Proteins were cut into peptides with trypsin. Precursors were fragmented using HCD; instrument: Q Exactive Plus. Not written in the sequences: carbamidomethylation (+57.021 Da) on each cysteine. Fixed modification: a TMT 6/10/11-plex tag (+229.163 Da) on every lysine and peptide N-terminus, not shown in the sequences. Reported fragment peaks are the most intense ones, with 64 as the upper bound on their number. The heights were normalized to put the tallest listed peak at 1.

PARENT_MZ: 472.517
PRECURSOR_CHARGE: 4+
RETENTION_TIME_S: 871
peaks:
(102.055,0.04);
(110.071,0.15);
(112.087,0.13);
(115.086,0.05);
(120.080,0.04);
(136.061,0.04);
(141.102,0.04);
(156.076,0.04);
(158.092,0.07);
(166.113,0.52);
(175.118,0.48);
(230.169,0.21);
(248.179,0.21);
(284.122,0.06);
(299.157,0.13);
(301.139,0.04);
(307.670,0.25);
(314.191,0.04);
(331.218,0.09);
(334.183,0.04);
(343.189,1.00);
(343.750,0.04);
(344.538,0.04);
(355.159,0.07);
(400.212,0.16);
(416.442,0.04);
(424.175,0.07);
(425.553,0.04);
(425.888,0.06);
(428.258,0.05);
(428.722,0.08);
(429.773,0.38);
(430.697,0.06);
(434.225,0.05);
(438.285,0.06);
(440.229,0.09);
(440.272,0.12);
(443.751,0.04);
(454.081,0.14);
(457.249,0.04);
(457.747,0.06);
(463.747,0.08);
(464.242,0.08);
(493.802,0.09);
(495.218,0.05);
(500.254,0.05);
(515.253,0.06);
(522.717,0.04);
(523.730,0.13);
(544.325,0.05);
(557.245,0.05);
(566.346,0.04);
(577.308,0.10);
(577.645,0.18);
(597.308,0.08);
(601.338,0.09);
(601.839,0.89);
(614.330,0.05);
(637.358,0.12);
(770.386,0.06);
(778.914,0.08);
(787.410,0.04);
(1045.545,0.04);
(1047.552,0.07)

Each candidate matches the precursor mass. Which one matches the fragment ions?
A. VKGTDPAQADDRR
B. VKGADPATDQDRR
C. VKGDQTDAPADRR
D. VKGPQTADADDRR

C (VKGDQTDAPADRR).

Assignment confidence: 0.99
Ion assignments: y6++ 343.19; b7++ 601.84; y2++ 166.11; y1+ 175.12; b4++ 429.77; y5++ 307.67; cleaved tag 230.17; immonium R-NH3 112.09; y5-NH3++ 299.16; b8++ 637.36; y2+ 331.22; b5++ 493.80; b11++ 778.91; y5-NH3+ 597.31; y1-NH3+ 158.09; DAPA internal 355.16; y9++ 515.25; DAP internal 284.12; y5+ 614.33; y4-NH3+ 500.25; b6++ 544.33; b2++ 343.75; y2-NH3+ 314.19; y6-H2O++ 334.18